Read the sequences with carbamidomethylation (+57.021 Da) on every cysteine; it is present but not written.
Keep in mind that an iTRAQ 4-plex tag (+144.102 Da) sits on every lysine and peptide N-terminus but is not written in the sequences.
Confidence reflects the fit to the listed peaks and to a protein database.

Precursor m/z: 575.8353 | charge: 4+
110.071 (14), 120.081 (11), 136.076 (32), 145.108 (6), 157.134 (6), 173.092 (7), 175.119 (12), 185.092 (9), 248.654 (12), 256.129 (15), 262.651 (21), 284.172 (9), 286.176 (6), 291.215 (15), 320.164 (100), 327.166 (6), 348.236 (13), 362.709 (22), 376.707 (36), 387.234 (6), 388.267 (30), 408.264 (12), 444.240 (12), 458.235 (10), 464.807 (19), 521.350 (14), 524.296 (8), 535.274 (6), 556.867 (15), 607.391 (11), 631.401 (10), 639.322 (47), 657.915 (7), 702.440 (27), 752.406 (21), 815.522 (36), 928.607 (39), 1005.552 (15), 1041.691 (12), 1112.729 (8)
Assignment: ELHDLYATTAILLASRPK (high, 99%)
PTMs: only the fixed ones
Calculated mass: 2299.3144 Da
Share of listed intensity explained: 82%
Source protein: A disintegrin and metallopeptidase domain 4 (Adam4, Q8CGQ2)
Organism: Mus musculus
Measured neutral mass: 2299.312 Da
Fragment ions:
110.071 14 immonium H
120.081 11 unassigned
136.076 32 immonium Y
145.108 6 intact tag
157.134 6 unassigned
173.092 7 internal AT
175.119 12 unassigned
185.092 9 unassigned
248.654 12 unassigned
256.129 15 unassigned
262.651 21 b3(2+)
284.172 9 unassigned
286.176 6 internal TAI
291.215 15 y1
320.164 100 b4(2+)
327.166 6 unassigned
348.236 13 unassigned
362.709 22 unassigned
376.707 36 b5(2+)
387.234 6 b2
388.267 30 y2
408.264 12 y6(2+)
444.240 12 unassigned
458.235 10 b6(2+)
464.807 19 y7(2+)
521.350 14 y8(2+)
524.296 8 b3
535.274 6 b8-H2O(2+)
556.867 15 y9(2+)
607.391 11 y10(2+)
631.401 10 y4
639.322 47 b4
657.915 7 y11(2+)
702.440 27 y5
752.406 21 b5
815.522 36 y6
928.607 39 y7
1005.552 15 b17(2+)
1041.691 12 y8
1112.729 8 y9

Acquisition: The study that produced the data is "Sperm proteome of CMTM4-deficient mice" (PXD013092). The sample comes from Mus musculus. Recorded for this sample: material: sperm; itraq mix: Cmtm4 knockout and wild type. The peptides result from digestion with trypsin. For these measurements the instrument was Q Exactive.